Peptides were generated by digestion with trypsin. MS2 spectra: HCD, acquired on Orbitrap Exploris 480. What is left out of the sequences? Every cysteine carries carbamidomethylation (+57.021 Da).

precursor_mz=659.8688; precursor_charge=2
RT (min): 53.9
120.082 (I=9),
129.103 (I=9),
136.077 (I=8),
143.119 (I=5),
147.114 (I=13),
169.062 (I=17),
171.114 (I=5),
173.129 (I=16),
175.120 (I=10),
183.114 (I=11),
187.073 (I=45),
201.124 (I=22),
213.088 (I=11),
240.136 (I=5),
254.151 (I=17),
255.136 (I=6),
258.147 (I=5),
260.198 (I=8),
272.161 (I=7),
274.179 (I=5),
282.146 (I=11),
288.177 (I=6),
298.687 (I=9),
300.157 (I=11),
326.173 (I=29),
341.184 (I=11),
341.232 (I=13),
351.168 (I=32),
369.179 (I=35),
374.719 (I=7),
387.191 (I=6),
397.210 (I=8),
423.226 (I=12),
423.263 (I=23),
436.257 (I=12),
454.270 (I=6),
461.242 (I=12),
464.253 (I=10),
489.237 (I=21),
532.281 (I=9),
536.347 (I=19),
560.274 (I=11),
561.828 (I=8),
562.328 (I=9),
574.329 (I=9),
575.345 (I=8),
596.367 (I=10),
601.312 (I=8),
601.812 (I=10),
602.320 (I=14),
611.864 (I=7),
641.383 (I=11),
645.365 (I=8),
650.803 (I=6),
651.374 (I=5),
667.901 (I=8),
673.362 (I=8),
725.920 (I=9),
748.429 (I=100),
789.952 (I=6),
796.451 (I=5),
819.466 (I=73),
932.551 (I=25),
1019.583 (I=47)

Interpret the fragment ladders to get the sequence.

The precursor ion (m/z 659.8688, charge 2+) has a neutral mass of 1317.723 Da.

Series: y; read from: C-terminus; start: water plus a proton (19.018):
y1 147.114: +128.096 = K
y2 260.198: +113.084 = L/I
y3 423.263: +163.065 = Y
y4 536.347: +113.084 = L/I
y5 651.374: +115.027 = D
y6 748.429: +97.055 = P
y7 819.466: +71.037 = A
y8 932.551: +113.085 = L/I
y9 1019.583: +87.032 = S
Last y ion to MH+: 299.15 = possibly L/I + W (order not shown)

b series, N-terminal residue first, counted from a proton (1.007):
b 187.073: +186.066 = possibly W, or A + D, or E + G (order not shown)
b 300.157: +113.084 = L/I
b 387.191: +87.034 = S

From these steps alone: <gap 186.066>LSLAPDLYLK. Each L may be isoleucine.

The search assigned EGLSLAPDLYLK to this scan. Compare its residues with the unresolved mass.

186.066 Da is EG, whose residues add up to 186.064.
The whole peptide comes to 1317.718 Da, against 1317.723 measured.

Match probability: 99%
Assigned peaks: y1 147.114; y2 260.198; y3 423.263; y4 536.347; y5 651.374; y6 748.429; y6^2 374.719; y7 819.466; y8 932.551; y9 1019.583; b2 187.073; b3 300.157; b4 387.191; y1-H2O 129.103; b2-H2O 169.062; b3-H2O 282.146; b4-H2O 369.179; a3 272.161; GL-CO internal 143.119; GL internal 171.114; LS-CO internal 173.129; LS-H2O internal 183.114; LS internal 201.124; PD internal 213.088; GLS-H2O internal 240.136; GLS internal 258.147; PDL internal 326.173; LAPD internal 397.210; PDLY internal 489.237; PDLYL internal 602.320; Y immonium 136.077